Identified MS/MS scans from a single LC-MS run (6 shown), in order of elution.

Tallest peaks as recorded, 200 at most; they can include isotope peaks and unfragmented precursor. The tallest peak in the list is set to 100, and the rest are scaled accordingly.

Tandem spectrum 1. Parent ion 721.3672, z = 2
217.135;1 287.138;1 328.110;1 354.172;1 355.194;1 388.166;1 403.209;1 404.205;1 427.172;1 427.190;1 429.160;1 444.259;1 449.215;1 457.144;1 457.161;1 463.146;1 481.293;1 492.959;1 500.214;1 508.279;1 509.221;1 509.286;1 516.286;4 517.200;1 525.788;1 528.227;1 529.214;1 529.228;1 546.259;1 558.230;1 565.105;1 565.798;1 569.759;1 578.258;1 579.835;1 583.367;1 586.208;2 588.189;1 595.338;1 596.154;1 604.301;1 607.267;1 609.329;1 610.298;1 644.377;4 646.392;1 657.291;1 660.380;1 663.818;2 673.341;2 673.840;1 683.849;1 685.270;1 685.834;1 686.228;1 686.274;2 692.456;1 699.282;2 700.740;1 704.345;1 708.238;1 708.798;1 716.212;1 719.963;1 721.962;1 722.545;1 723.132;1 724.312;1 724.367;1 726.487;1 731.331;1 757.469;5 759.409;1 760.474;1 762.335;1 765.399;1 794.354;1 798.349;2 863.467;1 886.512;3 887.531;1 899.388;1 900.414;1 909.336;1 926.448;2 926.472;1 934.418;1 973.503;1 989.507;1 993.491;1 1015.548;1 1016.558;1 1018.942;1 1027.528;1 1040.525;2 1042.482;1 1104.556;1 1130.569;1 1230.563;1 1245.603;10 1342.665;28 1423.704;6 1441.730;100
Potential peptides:
1. VPDDEEIKINNR: high
Cleavages seen: 9 of 11
Assigned peaks: y3 = 403.21, y8²⁺ = 508.28, y4 = 516.29, y9²⁺ = 565.80, y5 = 644.38, b6 = 685.27, internal PDDEEI = 699.28, y6 = 757.47, b7 = 798.35, y7 = 886.51, b8 = 926.45, y8 = 1015.55, y9 = 1130.57, y10 = 1245.60, y11 = 1342.67, precursor = 1441.73

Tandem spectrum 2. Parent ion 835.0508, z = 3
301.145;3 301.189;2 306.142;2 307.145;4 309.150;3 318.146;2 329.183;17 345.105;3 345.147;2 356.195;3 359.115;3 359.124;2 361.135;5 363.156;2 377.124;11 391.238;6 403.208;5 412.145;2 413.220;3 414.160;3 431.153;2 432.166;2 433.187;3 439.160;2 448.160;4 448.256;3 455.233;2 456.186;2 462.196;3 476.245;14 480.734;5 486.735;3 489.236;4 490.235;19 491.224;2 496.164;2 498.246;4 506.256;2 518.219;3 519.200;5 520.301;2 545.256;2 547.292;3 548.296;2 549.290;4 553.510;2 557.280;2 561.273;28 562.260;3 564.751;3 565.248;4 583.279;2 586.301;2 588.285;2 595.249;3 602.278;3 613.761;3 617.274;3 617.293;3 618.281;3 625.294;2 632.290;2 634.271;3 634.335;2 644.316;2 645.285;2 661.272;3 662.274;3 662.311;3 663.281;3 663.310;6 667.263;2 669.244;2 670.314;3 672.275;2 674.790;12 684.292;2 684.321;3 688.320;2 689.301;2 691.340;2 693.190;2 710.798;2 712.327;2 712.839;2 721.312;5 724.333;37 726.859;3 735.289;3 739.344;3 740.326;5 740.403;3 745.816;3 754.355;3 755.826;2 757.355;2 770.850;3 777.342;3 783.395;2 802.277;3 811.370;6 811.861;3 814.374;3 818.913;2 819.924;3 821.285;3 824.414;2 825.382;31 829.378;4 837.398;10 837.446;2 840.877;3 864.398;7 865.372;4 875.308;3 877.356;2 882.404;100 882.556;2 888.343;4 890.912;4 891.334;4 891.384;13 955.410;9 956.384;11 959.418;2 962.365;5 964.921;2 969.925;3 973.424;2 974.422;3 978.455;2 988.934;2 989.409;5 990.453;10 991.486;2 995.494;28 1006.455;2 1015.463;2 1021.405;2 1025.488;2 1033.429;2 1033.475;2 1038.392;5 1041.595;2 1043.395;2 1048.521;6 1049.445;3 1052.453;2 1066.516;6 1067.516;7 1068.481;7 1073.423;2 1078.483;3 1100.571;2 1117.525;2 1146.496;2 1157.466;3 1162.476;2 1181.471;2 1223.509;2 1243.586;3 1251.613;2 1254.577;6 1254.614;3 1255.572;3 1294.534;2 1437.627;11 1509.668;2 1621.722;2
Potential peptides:
1. TNIFADDNVSSSN(+0.98)AALGTYASNNR: fairly high
Cleavages seen: 16 of 23
Assigned peaks: a3 = 301.19, b3 = 329.18, internal DDN = 345.11, internal SSN(+0.98)A = 361.14, y3 = 403.21, y8-NH3²⁺ = 433.19, a4 = 448.26, b4 = 476.25, y9-H2O²⁺ = 489.24, y4 = 490.24, y9²⁺ = 498.25, b5 = 547.29, y5 = 561.27, b6-NH3 = 645.29, b6 = 662.31, y13²⁺ = 670.31, y6 = 724.33, y15²⁺ = 757.36, b7 = 777.34, y7 = 825.38, precursor-NH3³⁺ = 829.38, y8-H2O = 864.40, y8-NH3 = 865.37, y8 = 882.40, b8 = 891.38, y19-H2O²⁺ = 969.93, b9-NH3 = 973.42, y9-NH3 = 978.46, b9 = 990.45, y9 = 995.49, y10-H2O = 1048.52, y10 = 1066.52, y10 13C = 1067.52, b11-H2O = 1146.50, b14 = 1437.63, b16 = 1621.72

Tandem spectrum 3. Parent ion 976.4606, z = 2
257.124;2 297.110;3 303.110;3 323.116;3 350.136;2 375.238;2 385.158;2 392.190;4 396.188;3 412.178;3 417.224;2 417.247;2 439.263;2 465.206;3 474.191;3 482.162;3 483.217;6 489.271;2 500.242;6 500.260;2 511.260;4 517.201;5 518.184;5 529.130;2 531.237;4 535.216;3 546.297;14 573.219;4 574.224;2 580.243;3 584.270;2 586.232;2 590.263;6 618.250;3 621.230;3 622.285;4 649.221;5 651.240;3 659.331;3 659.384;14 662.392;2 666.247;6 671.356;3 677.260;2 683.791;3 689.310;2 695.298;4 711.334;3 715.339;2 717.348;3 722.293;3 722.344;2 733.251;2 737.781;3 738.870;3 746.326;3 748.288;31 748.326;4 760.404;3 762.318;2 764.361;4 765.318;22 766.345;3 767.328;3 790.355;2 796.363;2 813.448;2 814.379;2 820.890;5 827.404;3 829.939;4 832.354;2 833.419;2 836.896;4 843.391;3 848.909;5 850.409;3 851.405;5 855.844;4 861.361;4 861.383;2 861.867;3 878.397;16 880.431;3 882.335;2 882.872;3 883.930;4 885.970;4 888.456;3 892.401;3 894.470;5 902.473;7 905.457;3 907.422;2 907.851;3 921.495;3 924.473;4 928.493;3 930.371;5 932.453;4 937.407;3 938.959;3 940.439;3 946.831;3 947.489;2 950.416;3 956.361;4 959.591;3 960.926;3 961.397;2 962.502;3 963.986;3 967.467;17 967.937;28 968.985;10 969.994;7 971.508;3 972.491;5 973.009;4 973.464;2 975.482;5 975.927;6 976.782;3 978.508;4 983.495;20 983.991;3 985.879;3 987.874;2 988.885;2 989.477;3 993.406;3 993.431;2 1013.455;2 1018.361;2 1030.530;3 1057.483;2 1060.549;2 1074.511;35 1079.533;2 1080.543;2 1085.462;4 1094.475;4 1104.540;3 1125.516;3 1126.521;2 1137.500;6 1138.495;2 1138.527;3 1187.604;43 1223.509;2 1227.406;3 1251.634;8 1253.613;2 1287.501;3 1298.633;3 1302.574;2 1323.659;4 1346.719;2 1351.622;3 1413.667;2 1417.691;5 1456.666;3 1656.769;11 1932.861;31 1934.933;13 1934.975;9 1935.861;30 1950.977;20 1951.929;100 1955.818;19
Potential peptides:
1. ANAYDMVLN(+0.98)GNEIGGGSIR: fairly high
Cleavages seen: 12 of 18
Assigned peaks: b3 = 257.12, internal AYD = 350.14, y3 = 375.24, y5 = 489.27, b5-H2O = 517.20, b5-NH3 = 518.18, b5 = 535.22, y6 = 546.30, b6-NH3 = 649.22, y7 = 659.38, b6 = 666.25, b7-NH3 = 748.29, b7 = 765.32, a8 = 850.41, b8-NH3 = 861.38, b8 = 878.40, y17²⁺ = 883.93, y9 = 902.47, precursor-H2O²⁺ = 967.47, precursor-NH3²⁺ = 967.94, b9 = 993.43, y11-NH3 = 1057.48, y11 = 1074.51, y12 = 1187.60, y14 = 1417.69

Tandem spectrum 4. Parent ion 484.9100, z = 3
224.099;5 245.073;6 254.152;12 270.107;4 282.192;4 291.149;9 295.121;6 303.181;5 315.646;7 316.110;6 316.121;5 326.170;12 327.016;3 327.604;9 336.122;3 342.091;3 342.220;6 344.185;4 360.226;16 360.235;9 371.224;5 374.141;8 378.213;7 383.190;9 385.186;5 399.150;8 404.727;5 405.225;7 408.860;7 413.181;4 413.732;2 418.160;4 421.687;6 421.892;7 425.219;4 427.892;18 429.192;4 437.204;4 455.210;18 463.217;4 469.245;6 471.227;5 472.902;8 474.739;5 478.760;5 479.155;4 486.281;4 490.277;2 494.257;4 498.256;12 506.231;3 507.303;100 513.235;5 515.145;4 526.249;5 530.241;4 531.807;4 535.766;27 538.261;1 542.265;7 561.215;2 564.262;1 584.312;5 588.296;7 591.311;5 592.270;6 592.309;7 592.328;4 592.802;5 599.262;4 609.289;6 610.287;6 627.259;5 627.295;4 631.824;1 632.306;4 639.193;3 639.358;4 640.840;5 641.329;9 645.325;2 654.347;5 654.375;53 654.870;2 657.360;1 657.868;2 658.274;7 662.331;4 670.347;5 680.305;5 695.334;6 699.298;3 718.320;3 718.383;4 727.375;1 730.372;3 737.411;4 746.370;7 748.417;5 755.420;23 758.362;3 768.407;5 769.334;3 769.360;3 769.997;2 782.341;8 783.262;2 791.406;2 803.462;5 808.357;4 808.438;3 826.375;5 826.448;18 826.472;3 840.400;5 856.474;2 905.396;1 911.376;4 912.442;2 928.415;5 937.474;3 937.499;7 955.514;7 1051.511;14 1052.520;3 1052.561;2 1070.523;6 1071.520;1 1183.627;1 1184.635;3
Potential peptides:
1. N(+0.98)GPLDEATFFGKR: fairly high
Cleavages seen: 9 of 12
Assigned peaks: y4²⁺ = 254.15, b3 = 270.11, internal PLD = 326.17, y3 = 360.24, y6²⁺ = 378.21, b4 = 383.19, y7-H2O²⁺ = 404.73, y7-NH3²⁺ = 405.23, y7²⁺ = 413.73, internal PLDE = 455.21, y8-H2O²⁺ = 469.25, y4-NH3 = 490.28, y4 = 507.30, internal PLDEA = 526.25, y9²⁺ = 535.77, y10²⁺ = 592.31, a6 = 599.26, b6 = 627.26, internal PLDEAT = 627.30, y11-H2O²⁺ = 631.82, y11²⁺ = 640.84, y5 = 654.38, y6-H2O = 737.41, y6 = 755.42, y7-H2O = 808.44, y7 = 826.45, b9-H2O = 928.42, y8-H2O = 937.50, y8 = 955.51, y9 = 1070.52, y9 13C = 1071.52, y10 = 1183.63

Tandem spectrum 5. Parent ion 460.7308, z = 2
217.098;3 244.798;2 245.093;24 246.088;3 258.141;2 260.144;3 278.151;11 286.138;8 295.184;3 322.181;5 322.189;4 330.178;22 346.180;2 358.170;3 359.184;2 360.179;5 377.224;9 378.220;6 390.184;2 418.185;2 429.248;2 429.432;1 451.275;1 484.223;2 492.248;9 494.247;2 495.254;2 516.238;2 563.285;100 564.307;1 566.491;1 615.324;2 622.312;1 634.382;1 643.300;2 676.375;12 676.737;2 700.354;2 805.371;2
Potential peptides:
1. D(-18.01)FLADVMK: fairly high
Cleavages seen: 5 of 7
Assigned peaks: a2 = 217.10, b2 = 245.09, y2-H2O = 260.14, y2 = 278.15, internal ADV = 286.14, a3 = 330.18, b3 = 358.17, y3 = 377.22, y4 = 492.25, y5 = 563.29, b6 = 643.30, y6 = 676.38

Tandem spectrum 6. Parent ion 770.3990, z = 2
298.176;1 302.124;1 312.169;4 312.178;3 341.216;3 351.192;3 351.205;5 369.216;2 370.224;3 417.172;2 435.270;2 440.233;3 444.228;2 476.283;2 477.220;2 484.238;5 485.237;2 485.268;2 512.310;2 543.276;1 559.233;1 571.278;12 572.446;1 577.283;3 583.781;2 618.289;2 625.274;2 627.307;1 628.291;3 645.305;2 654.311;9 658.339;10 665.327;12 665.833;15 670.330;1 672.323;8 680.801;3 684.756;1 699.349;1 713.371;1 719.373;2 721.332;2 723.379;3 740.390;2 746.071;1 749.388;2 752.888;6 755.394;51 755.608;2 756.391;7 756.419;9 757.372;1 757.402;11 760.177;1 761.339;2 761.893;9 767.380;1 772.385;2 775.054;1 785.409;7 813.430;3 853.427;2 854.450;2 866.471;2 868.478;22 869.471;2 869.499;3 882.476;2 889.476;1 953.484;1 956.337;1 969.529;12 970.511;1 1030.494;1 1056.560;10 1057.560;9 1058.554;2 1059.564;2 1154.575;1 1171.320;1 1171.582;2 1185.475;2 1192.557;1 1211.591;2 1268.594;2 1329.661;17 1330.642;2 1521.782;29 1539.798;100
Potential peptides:
1. PISADSTLPFAQHR: high
Cleavages seen: 10 of 13
Assigned peaks: b3 = 298.18, y2 = 312.18, a4 = 341.22, b4-H2O = 351.21, b4 = 369.22, y3 = 440.23, b5 = 484.24, b5 13C = 485.24, y8²⁺ = 485.27, a6 = 543.28, b6 = 571.28, y10-H2O²⁺ = 577.28, b7-H2O = 654.31, y5 = 658.34, y12²⁺ = 665.33, y12²⁺ 13C = 665.83, b7 = 672.32, y13-NH3²⁺ = 713.37, y6 = 755.39, y6 13C = 756.39, precursor-NH3²⁺ = 761.89, b8-H2O = 767.38, b8 = 785.41, y7 = 868.48, y8 = 969.53, y9 = 1056.56, y9 13C = 1057.56, y9 13C2 = 1058.55, y9 13C3 = 1059.56, y10-NH3 = 1154.58, y10 = 1171.58, b12-NH3 = 1211.59, y12 = 1329.66, precursor = 1539.80

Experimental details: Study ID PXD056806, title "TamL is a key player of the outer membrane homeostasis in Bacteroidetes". The sample was sourced from Flavobacterium johnsoniae. Recorded for this sample: medium: CYE medium. Protein cleavage by trypsin. These spectra were measured on timsTOF Pro.